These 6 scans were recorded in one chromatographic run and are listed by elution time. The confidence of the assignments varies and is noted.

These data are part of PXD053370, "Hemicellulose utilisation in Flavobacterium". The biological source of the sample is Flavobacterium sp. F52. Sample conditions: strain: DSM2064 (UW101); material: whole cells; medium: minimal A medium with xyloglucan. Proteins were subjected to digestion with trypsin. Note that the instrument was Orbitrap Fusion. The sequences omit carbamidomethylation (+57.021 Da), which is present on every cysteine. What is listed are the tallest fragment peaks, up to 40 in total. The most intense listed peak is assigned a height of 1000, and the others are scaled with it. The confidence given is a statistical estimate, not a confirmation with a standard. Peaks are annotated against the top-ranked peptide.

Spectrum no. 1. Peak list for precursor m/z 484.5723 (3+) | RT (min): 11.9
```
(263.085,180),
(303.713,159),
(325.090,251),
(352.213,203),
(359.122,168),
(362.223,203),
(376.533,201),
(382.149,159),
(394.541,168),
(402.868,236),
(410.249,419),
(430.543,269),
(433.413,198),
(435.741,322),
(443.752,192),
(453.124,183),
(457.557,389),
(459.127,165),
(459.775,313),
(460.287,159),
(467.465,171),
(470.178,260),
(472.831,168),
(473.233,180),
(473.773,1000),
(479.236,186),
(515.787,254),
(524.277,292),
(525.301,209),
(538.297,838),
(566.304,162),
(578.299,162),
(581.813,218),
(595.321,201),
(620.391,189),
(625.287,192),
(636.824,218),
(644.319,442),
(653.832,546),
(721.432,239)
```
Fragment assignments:
m/z 263.085: y2+ +DE
m/z 620.391: b5+
m/z 721.432: b6+ +T
m/z 473.773: b8++ +PQ
m/z 538.297: b9++ +E
m/z 595.321: b10++ +N
m/z 359.122: y3-H2O+
m/z 352.213: b6-H2O++
m/z 644.319: b11-NH3++
Match: KLLHQTPQENDE
Probability correct: 0.90
Mods: none | Monoisotopic mass: 1450.7052 Da

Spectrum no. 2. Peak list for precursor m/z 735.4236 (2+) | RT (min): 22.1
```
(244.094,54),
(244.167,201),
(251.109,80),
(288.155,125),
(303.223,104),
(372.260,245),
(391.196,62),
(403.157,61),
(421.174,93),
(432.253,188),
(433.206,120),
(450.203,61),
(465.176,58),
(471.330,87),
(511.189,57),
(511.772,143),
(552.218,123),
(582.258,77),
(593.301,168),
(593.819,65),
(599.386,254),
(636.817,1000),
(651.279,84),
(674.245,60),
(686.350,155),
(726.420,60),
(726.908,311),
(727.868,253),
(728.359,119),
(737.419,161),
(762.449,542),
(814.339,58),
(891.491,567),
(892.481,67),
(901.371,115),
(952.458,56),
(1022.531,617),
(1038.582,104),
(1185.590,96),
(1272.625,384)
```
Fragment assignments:
m/z 432.253: y3+ +EKR
m/z 1038.582: b9+
m/z 726.420: parent-H2O++
m/z 726.908: parent-NH3++
Match: VRIEQLAIDEKR
Probability correct: 0.60

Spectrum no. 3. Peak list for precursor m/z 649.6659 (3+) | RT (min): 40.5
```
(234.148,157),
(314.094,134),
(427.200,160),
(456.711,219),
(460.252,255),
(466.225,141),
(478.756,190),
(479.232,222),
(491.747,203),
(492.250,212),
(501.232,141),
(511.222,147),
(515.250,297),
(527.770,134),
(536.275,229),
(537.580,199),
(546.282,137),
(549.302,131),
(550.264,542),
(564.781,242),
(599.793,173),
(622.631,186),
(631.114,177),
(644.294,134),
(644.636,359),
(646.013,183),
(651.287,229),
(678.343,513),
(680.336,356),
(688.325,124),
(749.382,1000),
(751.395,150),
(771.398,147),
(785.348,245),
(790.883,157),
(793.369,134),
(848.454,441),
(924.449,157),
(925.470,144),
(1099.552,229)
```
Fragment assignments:
m/z 234.148: y2+ +SK
m/z 549.302: y5+ +MLA
m/z 678.343: y6+ +E
m/z 749.382: y7+ +A
m/z 848.454: y8+ +V
m/z 460.252: y9++ +A
m/z 924.449: y17++
m/z 479.232: b8++
m/z 1099.552: b10+ +AA
m/z 550.264: b10++
m/z 599.793: b11++ +V
m/z 515.250: internal TQRE
Match: VTQREDLDAAVAEMLASK
Probability correct: 0.90
Mods: none | Monoisotopic mass: 1945.9779 Da

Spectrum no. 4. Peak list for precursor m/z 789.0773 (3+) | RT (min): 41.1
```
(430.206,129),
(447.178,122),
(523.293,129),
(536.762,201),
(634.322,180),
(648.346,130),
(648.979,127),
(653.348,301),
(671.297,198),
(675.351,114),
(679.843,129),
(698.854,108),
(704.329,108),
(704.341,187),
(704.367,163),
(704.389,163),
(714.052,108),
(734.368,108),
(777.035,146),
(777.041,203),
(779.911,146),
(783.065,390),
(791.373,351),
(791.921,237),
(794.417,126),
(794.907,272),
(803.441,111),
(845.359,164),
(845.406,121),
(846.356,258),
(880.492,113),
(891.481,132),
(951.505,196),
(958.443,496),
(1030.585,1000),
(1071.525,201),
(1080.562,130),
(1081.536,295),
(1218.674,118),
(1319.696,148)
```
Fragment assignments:
m/z 653.348: y5+
m/z 951.505: y8+ +ANL
m/z 1080.562: y9+ +E
m/z 704.389: y12++ +ILT
m/z 671.297: b6+
m/z 845.359: b8+ +SS
m/z 958.443: b9+ +L
m/z 1071.525: b10+ +I
m/z 634.322: b12-H2O++
m/z 698.854: b13-H2O++
m/z 734.368: b14-H2O++
m/z 783.065: parent-H2O+++
Match: KTNPDDSSLILTEANLYLETK
Probability correct: 0.90
Mods: none | Monoisotopic mass: 2364.2060 Da

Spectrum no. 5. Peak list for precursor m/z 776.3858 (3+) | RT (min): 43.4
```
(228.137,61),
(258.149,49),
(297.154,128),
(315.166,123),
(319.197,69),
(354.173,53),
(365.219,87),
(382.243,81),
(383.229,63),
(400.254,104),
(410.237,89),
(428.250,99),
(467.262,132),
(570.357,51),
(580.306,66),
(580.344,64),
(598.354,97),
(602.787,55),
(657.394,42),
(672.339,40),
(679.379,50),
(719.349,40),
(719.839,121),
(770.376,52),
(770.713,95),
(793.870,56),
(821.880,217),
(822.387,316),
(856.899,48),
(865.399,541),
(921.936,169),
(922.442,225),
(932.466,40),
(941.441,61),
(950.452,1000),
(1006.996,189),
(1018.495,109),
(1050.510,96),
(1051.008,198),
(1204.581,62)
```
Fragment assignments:
m/z 319.197: y3+ +ATK
m/z 580.306: y6+ +GGF
m/z 679.379: y7+ +V
m/z 1018.495: y10+ +SHD
m/z 1204.581: y11+ +W
m/z 602.787: y11++
m/z 719.839: y13++ +SF
m/z 821.880: y15++ +GF
m/z 865.399: y16++ +S
m/z 921.936: y17++ +L
m/z 950.452: y18++ +G
m/z 1006.996: y19++ +L
m/z 1050.510: y20++ +S
m/z 228.137: b3+ +GGL
m/z 315.166: b4+ +S
m/z 428.250: b5+ +L
m/z 598.354: b7+ +GL
m/z 941.441: y18-H2O++
m/z 297.154: b4-H2O+
m/z 410.237: b5-H2O+
m/z 467.262: b6-H2O+
m/z 580.344: b7-H2O+
m/z 922.442: b19-H2O++
m/z 400.254: a5+
m/z 570.357: a7+
m/z 770.376: parent-H2O+++
m/z 770.713: parent-NH3+++
m/z 822.387: y15++ isotope
m/z 1051.008: y20++ isotope
Match: GGLSLGLSGFSFWSHDVGGFATK
Probability correct: 0.99
Mods: none | Monoisotopic mass: 2326.1382 Da

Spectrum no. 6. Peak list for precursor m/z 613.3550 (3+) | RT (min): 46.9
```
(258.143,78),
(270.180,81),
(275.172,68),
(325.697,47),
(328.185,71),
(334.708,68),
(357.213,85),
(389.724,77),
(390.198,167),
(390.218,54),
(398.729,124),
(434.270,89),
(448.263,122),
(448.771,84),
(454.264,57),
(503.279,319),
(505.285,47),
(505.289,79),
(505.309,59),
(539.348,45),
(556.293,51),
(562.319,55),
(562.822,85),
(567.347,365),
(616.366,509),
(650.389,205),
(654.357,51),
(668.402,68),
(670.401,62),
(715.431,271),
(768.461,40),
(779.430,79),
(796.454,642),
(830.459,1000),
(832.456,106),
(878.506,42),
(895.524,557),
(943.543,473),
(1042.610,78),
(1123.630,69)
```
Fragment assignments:
m/z 275.172: y2+ +QK
m/z 390.198: y3+ +D
m/z 503.279: y4+ +L
m/z 616.366: y5+ +I
m/z 715.431: y6+ +V
m/z 830.459: y7+ +D
m/z 943.543: y8+ +L
m/z 1042.610: y9+ +V
m/z 357.213: b3+ +KID
m/z 454.264: b4+ +P
m/z 567.347: b5+ +I
m/z 668.402: b6+ +T
m/z 796.454: b7+ +Q
m/z 398.729: b7++
m/z 895.524: b8+ +V
m/z 448.263: b8++
m/z 1123.630: b10+ +LD
m/z 562.319: b10++
m/z 258.143: y2-NH3+
m/z 650.389: b6-H2O+
m/z 325.697: b6-H2O++
m/z 779.430: b7-NH3+
m/z 389.724: b7-H2O++
m/z 390.218: b7-NH3++
m/z 878.506: b8-NH3+
m/z 768.461: a7+
m/z 328.185: internal VLD
Match: KIDPITQVLDVILDQK
Probability correct: 0.99
Mods: none | Monoisotopic mass: 1837.0561 Da